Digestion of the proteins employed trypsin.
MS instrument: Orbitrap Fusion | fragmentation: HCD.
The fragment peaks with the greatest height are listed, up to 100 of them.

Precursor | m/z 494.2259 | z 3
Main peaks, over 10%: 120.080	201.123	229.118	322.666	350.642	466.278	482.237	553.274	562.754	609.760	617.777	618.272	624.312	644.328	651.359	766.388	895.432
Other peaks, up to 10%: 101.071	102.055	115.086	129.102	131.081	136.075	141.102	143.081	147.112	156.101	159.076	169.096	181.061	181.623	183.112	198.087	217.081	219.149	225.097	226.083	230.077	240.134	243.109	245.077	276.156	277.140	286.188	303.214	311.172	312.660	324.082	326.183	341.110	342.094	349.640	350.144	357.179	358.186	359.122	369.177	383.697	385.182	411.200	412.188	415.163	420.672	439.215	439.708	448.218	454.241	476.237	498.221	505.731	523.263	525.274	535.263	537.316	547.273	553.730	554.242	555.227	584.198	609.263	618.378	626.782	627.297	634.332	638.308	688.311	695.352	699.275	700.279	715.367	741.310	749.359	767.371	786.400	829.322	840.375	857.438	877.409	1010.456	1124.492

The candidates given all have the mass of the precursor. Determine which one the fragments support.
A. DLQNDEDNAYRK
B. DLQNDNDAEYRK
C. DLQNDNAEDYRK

A. Looking at matched b and y ions, we get 17 for A, 13 for B and 13 for C.

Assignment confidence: secure, 99%
Assignments: 147.112 -> y1; 303.214 -> y2; 466.278 -> y3; 537.316 -> y4; 651.359 -> y5; 326.183 -> y5^2+; 766.388 -> y6; 383.697 -> y6^2+; 895.432 -> y7; 448.218 -> y7^2+; 1010.456 -> y8; 505.731 -> y8^2+; 1124.492 -> y9; 562.754 -> y9^2+; 626.782 -> y10^2+; 229.118 -> b2; 357.179 -> b3; 129.102 -> y1-H2O; 286.188 -> y2-NH3; 634.332 -> y5-NH3; 749.359 -> y6-NH3; 439.215 -> y7-H2O^2+; 439.708 -> y7-NH3^2+; 554.242 -> y9-NH3^2+; 617.777 -> y10-H2O^2+; 618.272 -> y10-NH3^2+; 201.123 -> a2; 217.081 -> int. DE-CO; 230.077 -> int. ND; 243.109 -> int. QN; 245.077 -> int. DE; 341.110 -> int. NDE-H2O; 359.122 -> int. NDE; 101.071 -> immonium Q; 102.055 -> immonium E; 136.075 -> immonium Y